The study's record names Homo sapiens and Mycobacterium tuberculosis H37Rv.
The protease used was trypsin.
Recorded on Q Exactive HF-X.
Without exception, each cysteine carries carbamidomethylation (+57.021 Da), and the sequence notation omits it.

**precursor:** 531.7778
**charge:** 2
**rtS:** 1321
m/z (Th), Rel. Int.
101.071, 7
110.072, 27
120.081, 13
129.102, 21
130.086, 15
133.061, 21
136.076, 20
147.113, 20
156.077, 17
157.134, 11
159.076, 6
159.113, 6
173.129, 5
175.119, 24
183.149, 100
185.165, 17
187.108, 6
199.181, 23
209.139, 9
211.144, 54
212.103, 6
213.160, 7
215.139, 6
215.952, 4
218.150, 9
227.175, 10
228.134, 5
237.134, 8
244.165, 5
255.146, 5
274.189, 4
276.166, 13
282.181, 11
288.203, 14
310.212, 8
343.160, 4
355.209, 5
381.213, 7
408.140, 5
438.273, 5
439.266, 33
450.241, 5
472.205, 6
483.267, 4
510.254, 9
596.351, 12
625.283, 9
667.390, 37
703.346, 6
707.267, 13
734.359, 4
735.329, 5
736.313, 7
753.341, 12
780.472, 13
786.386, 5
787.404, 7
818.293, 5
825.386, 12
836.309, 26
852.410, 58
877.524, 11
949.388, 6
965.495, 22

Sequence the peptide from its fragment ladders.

Converting the precursor at m/z 531.7778 (2+) to neutral mass gives 1061.541 Da.

y ladder (C-terminus first), start = water + proton (19.018):
y1 147.113: +128.095 = K
y2 218.150: +71.037 = A
y3 381.213: +163.063 = Y
y4 510.254: +129.041 = E
y5 625.283: +115.029 = D
y6 753.341: +128.058 = Q
y7 852.410: +99.069 = V
y8 965.495: +113.085 = L/I
What remains between the final y ion and the whole peptide (MH+)? 97.05 = P

b ladder from the N-terminus, baseline proton = 1.007:
b2 211.144: +210.137 = a gap (could be L/I + P, in either order)
b3 310.212: +99.068 = V
b4 438.273: +128.061 = Q

The sequence assigned to this spectrum is PLVQDEYAK, and its computed mass is 1061.539 Da. The steps do not tell L from I, so the letters chosen there are not shown by the ladders.

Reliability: very high, 99%
Fragment assignments: 183.149 [a2], 852.410 [y7], 211.144 [b2], 965.495 [y8], 129.102 [y1-H2O], 136.076 [imm(Y)], 147.113 [y1], 185.165 [int. LV-CO], 130.086 [y1-NH3], 753.341 [y6], 625.283 [y5], 510.254 [y4], 218.150 [y2], 310.212 [b3], 736.313 [y6-NH3], 101.071 [imm(Q)], 381.213 [y3], 213.160 [int. LV], 472.205 [int. VQDE], 228.134 [int. VQ], 438.273 [b4], 408.140 [int. DEY], 735.329 [y6-H2O], 343.160 [int. VQD]